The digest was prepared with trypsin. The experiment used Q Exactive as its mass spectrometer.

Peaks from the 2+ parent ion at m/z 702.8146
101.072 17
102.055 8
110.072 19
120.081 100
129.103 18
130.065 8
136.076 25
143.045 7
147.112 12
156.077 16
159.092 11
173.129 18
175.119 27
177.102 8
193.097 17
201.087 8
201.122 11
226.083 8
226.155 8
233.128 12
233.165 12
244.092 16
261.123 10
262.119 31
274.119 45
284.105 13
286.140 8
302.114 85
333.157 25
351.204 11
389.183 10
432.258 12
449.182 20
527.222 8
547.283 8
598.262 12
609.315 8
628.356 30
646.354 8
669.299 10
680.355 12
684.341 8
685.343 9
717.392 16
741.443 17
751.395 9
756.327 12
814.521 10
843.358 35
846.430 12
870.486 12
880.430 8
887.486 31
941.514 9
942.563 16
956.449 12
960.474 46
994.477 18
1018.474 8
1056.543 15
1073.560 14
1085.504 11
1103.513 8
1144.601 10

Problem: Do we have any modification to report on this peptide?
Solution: No, nothing to report.

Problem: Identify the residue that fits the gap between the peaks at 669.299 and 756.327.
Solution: Observed difference: 87.028. Matching residue: serine (S). Residue mass: 87.032.

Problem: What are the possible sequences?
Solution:
#1 DWFLSSAADQQH (confidence 99%)

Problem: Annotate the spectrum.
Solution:
101.072	Imm-Q
110.072	Imm-H
120.081	Imm-F
156.077	y1
159.092	Imm-W
274.119	a2
284.105	b2-H2O
302.114	b2
449.182	b3
527.222	y4
598.262	y5
669.299	y6
756.327	y7
843.358	y8
956.449	y9
1085.504	y10-H2O
1103.513	y10

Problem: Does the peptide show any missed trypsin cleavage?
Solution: Zero missed sites.